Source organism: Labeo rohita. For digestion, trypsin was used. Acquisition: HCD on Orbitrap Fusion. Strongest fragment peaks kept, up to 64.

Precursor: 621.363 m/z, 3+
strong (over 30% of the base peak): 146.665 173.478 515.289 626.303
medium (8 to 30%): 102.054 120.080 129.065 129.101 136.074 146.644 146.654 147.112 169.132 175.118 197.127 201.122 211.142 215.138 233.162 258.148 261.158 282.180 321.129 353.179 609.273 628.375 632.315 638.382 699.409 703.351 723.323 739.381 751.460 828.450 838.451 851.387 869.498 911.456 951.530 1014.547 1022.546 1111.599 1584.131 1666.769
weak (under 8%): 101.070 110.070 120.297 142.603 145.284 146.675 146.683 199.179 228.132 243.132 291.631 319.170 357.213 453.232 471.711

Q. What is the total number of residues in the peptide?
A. Residues: 19.

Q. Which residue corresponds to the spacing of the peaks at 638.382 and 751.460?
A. The separation is 113.078, consistent with leucine or isoleucine (L/I) at residue mass 113.084.

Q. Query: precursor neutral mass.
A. The calculation (m/z − 1.00728) × 3 returns 1861.067 Da.

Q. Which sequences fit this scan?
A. VGVTPALLPSVEALPVGSR (99%)

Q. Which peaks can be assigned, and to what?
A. {"y1": 175.118, "y3": 319.170, "y5": 515.289, "y5 2+": 258.148, "y6": 628.375, "y7": 699.409, "y8": 828.450, "y10": 1014.547, "y11": 1111.599, "b4": 357.213, "b7": 638.382, "b8": 751.460, "a2": 129.101, "PAL internal": 282.180, "immonium E": 102.054}

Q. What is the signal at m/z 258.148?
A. At m/z 258.148 the ion is y5 2+, which denotes the last 5 residues (PVGSR), charge 2+.

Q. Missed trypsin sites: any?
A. No.

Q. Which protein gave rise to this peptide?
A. Outer dynein arm-docking complex subunit 4 (ROHU_029291, A0A498LWD3), residues 821 to 839; number of other genes with the same peptide: 1.

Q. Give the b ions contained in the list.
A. b4, b7 and b8.